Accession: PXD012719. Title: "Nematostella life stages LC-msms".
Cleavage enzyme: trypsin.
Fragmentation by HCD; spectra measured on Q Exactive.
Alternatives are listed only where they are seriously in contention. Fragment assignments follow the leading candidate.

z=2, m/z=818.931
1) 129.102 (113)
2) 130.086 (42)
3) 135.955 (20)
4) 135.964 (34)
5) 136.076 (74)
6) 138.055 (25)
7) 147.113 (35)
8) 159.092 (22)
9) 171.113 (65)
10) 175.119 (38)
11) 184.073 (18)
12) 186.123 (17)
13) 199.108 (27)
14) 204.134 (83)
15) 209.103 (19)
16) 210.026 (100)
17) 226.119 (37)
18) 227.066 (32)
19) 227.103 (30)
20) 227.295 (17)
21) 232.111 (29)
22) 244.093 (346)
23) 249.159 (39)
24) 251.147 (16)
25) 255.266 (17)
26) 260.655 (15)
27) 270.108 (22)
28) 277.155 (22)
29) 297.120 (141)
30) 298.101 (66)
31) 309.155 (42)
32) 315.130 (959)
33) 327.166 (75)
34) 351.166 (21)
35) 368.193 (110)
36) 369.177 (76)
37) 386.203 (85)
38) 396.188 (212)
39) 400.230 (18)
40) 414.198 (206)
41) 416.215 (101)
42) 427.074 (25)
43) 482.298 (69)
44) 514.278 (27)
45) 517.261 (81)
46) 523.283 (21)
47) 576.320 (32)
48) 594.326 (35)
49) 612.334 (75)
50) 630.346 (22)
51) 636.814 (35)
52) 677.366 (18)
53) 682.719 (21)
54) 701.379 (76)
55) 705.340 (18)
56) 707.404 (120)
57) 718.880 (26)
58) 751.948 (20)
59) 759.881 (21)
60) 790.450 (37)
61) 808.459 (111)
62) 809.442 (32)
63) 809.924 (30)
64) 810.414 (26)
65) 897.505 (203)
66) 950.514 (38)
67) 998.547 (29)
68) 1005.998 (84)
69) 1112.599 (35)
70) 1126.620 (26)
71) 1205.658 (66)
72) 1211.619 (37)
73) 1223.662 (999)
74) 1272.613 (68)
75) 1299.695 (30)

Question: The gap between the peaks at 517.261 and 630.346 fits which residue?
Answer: Peak-to-peak difference 113.085; matches leucine or isoleucine (L/I), residue mass 113.084.

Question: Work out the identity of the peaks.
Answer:
y1: 147.113
y2: 204.134
y4: 416.215
y5: 517.261
y6: 630.346
y7: 701.379
y9: 897.505
y10: 998.547
y13: 1223.662
y13^2: 612.334
b2: 244.093
b3: 315.130
b4: 414.198
y1-18: 129.102
y1-17: 130.086
y2-18: 186.123
y13-18: 1205.658
b2-17: 227.066
b3-18: 297.120
b3-17: 298.101
b4-18: 396.188
a4: 386.203
parent-18^2: 809.924
parent-17^2: 810.414
internal-AV: 171.113
internal-TP: 199.108
internal-PGA: 226.119
internal-PDG: 270.108
internal-PGAT: 327.166
internal-PVAIT: 482.298
internal-PGATPV: 523.283

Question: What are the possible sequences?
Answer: QDAVPGATPVAITPDGK, probability 0.99

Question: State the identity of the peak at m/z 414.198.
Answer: Assignment for m/z 414.198: b4, i.e. the first 4 residues (QDAV), charge 1+.